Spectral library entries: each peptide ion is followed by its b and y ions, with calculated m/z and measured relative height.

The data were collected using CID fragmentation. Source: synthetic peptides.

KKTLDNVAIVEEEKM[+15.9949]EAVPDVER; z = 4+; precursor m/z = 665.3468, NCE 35
- [615.310] 9999 = y5
- [973.001] 7597 = b17++
- [1022.535] 5497 = b18++
- [682.026] 4399 = b18+++
- [308.158] 3000 = y5++
- [625.324] 2700 = b16+++
- [649.003] 2300 = b17+++
- [937.482] 1200 = b16++
- [492.298] 1100 = b9++
- [541.832] 1100 = b10++
- [714.378] 900 = y6
- [838.396] 800 = y14++
- [606.353] 700 = b11++
- [799.467] 700 = b7
- [518.257] 600 = y4
- [788.862] 500 = y13++
- [894.938] 500 = y15++
- [435.756] 400 = b8++
- [872.961] 400 = b15++
- [403.230] 300 = y3
- [735.396] 300 = b13++
- [357.693] 200 = y6++
- [582.310] 200 = b15+++
- [586.356] 200 = b5
- [595.298] 200 = y10++
- [653.663] 200 = y17+++
- [670.875] 200 = b12++
- [724.340] 200 = y12++
- [785.415] 200 = y7
- [870.504] 200 = b8
- [930.456] 200 = y16++
- [1061.493] 200 = y9
- [400.237] 100 = b7++
- [531.250] 100 = y9++
- [559.266] 100 = y14+++
- [767.714] 100 = y20+++
- [844.095] 100 = y22+++
- [914.458] 100 = y8
- [983.588] 100 = b9

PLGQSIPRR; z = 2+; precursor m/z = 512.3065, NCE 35
- [407.238] 9999 = y7++
- [175.119] 9091 = y1
- [428.273] 8979 = y3
- [849.494] 8637 = b8
- [463.780] 7841 = y8++
- [813.469] 4318 = y7
- [396.224] 4091 = b4
- [211.144] 3977 = b2
- [628.389] 3977 = y5
- [268.166] 2500 = b3
- [483.256] 2159 = b5
- [378.727] 1477 = y6++
- [541.357] 1477 = y4
- [596.340] 1363 = b6
- [425.251] 1023 = b8++
- [756.448] 682 = y6
- [331.220] 568 = y2
- [926.553] 568 = y8
- [271.182] 454 = y4++
- [314.698] 454 = y5++
- [693.393] 341 = b7

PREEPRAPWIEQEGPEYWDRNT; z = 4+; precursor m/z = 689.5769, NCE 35
- [838.413] 9999 = b14++
- [634.643] 7699 = b16+++
- [809.902] 6201 = b13++
- [951.461] 5497 = b16++
- [879.414] 4299 = b21+++
- [1032.992] 3200 = b17++
- [540.741] 3100 = y8++
- [560.288] 2900 = b9++
- [616.830] 2900 = b10++
- [745.381] 2700 = b12++
- [681.352] 2500 = b11++
- [751.024] 2400 = b18+++
- [559.278] 2099 = b14+++
- [789.366] 2099 = b19+++
- [841.400] 1700 = b20+++
- [505.237] 1500 = y4
- [569.252] 1500 = y9++
- [854.379] 1400 = y6
- [512.246] 1300 = b4
- [390.210] 800 = y3
- [418.722] 800 = b7++
- [591.629] 800 = b15+++
- [836.437] 800 = b7
- [633.773] 600 = y10++
- [818.866] 600 = y13++
- [1080.474] 600 = y8
- [497.256] 500 = b12+++
- [911.905] 500 = y14++
- [427.693] 400 = y6++
- [748.687] 400 = y18+++
- [346.162] 300 = y5++
- [609.299] 300 = b5
- [834.716] 300 = y20+++
- [886.749] 300 = y21+++
- [1119.569] 300 = b9
- [1137.496] 300 = y9
- [311.835] 200 = b8+++
- [383.204] 200 = b3
- [411.556] 200 = b10+++
- [454.570] 200 = b11+++
- [492.215] 200 = y7++
- [762.323] 200 = y12++
- [765.400] 200 = b6
- [886.939] 200 = b15++
- [933.490] 200 = b8
- [983.422] 200 = y7
- [234.108] 100 = y2
- [1183.545] 100 = b19++

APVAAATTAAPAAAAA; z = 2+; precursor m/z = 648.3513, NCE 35
- [471.256] 9999 = y6
- [825.446] 9999 = b10
- [542.293] 5552 = y7
- [754.409] 5552 = b9
- [582.325] 3332 = b7
- [613.330] 3332 = y8
- [1064.573] 2222 = b13
- [1135.611] 2222 = b14
- [481.277] 1111 = b6
- [683.372] 1111 = b8
- [714.378] 1111 = y9
- [815.426] 1111 = y10
- [886.463] 1111 = y11
- [993.536] 1111 = b12

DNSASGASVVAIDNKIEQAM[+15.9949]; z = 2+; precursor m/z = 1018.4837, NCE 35
- [964.440] 9999 = y8
- [1148.562] 8500 = y10
- [935.961] 7299 = b19++
- [1247.630] 6601 = y11
- [1077.525] 5000 = y9
- [960.970] 3100 = y19++
- [1542.776] 3000 = b16
- [849.413] 2600 = y7
- [1072.527] 2600 = b12
- [1671.818] 2600 = b17
- [888.406] 2400 = b10
- [1799.877] 2099 = b18
- [1433.730] 1999 = y13
- [959.443] 1899 = b11
- [771.892] 1800 = b16++
- [900.442] 1800 = b18++
- [690.269] 1400 = b8
- [789.337] 1200 = b9
- [1346.698] 1200 = y12
- [1429.692] 1100 = b15
- [735.371] 900 = y6
- [903.949] 900 = y18++
- [607.276] 800 = y5
- [860.433] 700 = y17++
- [494.192] 600 = y4
- [603.237] 600 = b7
- [836.413] 600 = b17++
- [1187.554] 600 = b13
- [365.149] 500 = y3
- [781.398] 500 = y15++
- [1561.789] 500 = y15
- [824.914] 400 = y16++
- [1301.597] 400 = b14
- [673.853] 300 = y12++
- [752.887] 300 = y14++
- [1648.821] 300 = y16
- [475.178] 200 = b5
- [532.200] 200 = b6
- [574.784] 200 = y10++
- [624.319] 200 = y11++
- [715.350] 200 = b15++
- [1504.768] 200 = y14
- [717.369] 100 = y13++
- [1870.914] 100 = b19

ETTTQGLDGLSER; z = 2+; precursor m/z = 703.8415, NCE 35
- [846.384] 9999 = b8
- [676.326] 6401 = y6
- [391.194] 3701 = y3
- [561.251] 3601 = b5
- [974.490] 1999 = y9
- [588.796] 1300 = y11++
- [789.410] 1200 = y7
- [538.273] 900 = y10++
- [1016.490] 900 = b10
- [1075.538] 800 = y10
- [731.357] 600 = b7
- [304.162] 500 = y2
- [338.667] 500 = y6++
- [504.278] 500 = y4
- [1176.585] 500 = y11
- [1232.564] 500 = b12
- [618.273] 400 = b6
- [639.320] 400 = y12++
- [433.193] 300 = b4
- [487.749] 300 = y9++
- [903.405] 300 = b9
- [332.145] 200 = b3
- [1103.521] 200 = b11

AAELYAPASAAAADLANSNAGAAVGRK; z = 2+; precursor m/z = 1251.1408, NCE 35
- [1882.973] 9999 = y21
- [1228.676] 9247 = y13
- [941.990] 9140 = y21++
- [1115.592] 6342 = y12
- [977.509] 4301 = y22++
- [1556.814] 3547 = y17
- [1414.740] 3440 = y15
- [1485.777] 3440 = y16
- [1343.703] 3117 = y14
- [1044.554] 2903 = y11
- [1059.040] 2365 = y23++
- [1954.010] 2151 = y22
- [1627.851] 1936 = y18
- [1714.883] 1827 = y19
- [530.341] 1612 = y5
- [930.512] 1612 = y10
- [1180.104] 1398 = y25++
- [619.309] 1183 = b6
- [658.399] 1183 = y7
- [601.378] 968 = y6
- [843.480] 968 = y9
- [459.304] 860 = y4
- [729.437] 860 = y8
- [1016.505] 860 = b11
- [1087.542] 752 = b12
- [1215.622] 752 = y26++
- [548.271] 645 = b5
- [945.468] 645 = b10
- [857.945] 538 = y19++
- [1785.920] 538 = y20
- [787.398] 430 = b8
- [874.430] 430 = b9
- [1158.579] 430 = b13
- [1273.606] 430 = b14
- [360.235] 323 = y3
- [716.361] 323 = b7
- [743.392] 323 = y16++
- [778.911] 323 = y17++
- [1386.690] 323 = b15
- [385.208] 215 = b4
- [614.841] 215 = y13++
- [814.429] 215 = y18++
- [893.464] 215 = y20++
- [1457.727] 215 = b16
- [1571.770] 215 = b17
- [1658.802] 215 = b18
- [1843.882] 215 = b20
- [672.355] 107 = y14++
- [1178.088] 107 = b26++
- [1772.845] 107 = b19
- [1971.941] 107 = b22

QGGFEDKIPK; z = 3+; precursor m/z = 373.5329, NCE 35
- [300.689] 9999 = y5++
- [365.211] 5000 = y6++
- [244.166] 3332 = y2
- [467.256] 3332 = y8++
- [357.250] 2221 = y3
- [243.109] 1666 = b3
- [438.217] 1666 = b8++
- [495.766] 1666 = y9++
- [147.113] 555 = y1
- [486.743] 555 = b9++
- [519.220] 555 = b5

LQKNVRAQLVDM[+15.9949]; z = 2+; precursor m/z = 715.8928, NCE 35
- [633.370] 9999 = b11++
- [575.856] 2700 = b10++
- [1150.705] 2600 = b10
- [595.322] 2400 = y10++
- [1051.637] 1600 = b9
- [281.080] 1100 = y2
- [1061.541] 1100 = y9
- [938.553] 1000 = b8
- [583.356] 900 = b5
- [526.322] 800 = b9++
- [659.351] 700 = y11++
- [739.457] 700 = b6
- [848.429] 700 = y7
- [1189.636] 700 = y10
- [947.498] 600 = y8
- [493.233] 500 = y4
- [810.494] 500 = b7
- [242.150] 400 = b2
- [380.149] 400 = y3
- [469.780] 400 = b8++
- [692.328] 400 = y6
- [484.288] 300 = b4
- [621.291] 300 = y5
- [1265.732] 300 = b11
- [370.245] 100 = b3

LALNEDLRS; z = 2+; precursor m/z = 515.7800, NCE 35
- [423.719] 9999 = y7++
- [463.259] 9101 = b8++
- [733.348] 8300 = y6
- [846.432] 7997 = y7
- [375.235] 4199 = y3
- [490.262] 4099 = y4
- [619.305] 3701 = y5
- [185.128] 3000 = b2
- [656.325] 2199 = b6
- [262.151] 1999 = y2
- [298.213] 1400 = b3
- [412.255] 1200 = b4
- [917.469] 1200 = y8
- [541.298] 900 = b5
- [367.177] 700 = y6++
- [459.238] 600 = y8++
- [769.409] 500 = b7
- [925.510] 100 = b8

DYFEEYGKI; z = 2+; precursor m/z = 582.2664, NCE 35
- [885.435] 9999 = y7
- [1032.431] 8300 = b8
- [738.367] 3999 = y6
- [516.719] 3401 = b8++
- [279.098] 3200 = b2
- [847.314] 3200 = b6
- [684.251] 2800 = b5
- [480.282] 2300 = y4
- [904.336] 2099 = b7
- [609.324] 1999 = y5
- [555.209] 1600 = b4
- [426.166] 1500 = b3
- [317.218] 1400 = y3
- [443.221] 1200 = y7++
- [260.197] 600 = y2
- [524.753] 400 = y8++